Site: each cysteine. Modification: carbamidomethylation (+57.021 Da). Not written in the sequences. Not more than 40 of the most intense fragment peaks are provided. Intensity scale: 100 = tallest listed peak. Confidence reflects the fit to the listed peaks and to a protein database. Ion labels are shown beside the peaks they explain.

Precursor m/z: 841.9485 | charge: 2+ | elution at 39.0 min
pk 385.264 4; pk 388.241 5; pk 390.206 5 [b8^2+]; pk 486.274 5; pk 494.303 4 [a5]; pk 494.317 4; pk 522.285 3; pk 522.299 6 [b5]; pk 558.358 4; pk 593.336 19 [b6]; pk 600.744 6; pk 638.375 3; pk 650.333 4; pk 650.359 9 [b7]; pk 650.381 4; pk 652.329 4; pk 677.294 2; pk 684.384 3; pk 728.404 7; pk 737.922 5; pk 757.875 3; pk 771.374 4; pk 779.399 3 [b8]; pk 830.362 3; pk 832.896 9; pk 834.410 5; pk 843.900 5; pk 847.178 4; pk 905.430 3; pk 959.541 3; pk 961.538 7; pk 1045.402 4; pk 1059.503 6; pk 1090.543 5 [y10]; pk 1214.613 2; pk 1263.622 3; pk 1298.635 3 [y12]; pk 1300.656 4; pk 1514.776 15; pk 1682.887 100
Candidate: ASIIHAGEVLFEGSPR
Match confidence: 0.90
PTMs: none
Calculated mass: 1681.8788 Da
Error: +2.2 ppm
Intensity explained: 18%
Cleavages seen: 5 of 15
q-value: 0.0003
Protein match: Lipopolysaccharide export system ATP-binding protein LptB (CCNA_03714, A0A0H3CCX7)
Protein positions: 213-228
Species: Caulobacter vibrioides

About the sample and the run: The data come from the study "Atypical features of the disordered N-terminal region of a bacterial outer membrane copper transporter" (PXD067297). Source organism: Caulobacter vibrioides NA1000. Recorded for this sample: strain: NA1000; medium: PYE. The protein sample was treated with trypsin for digestion. Spectra were acquired on timsTOF Pro.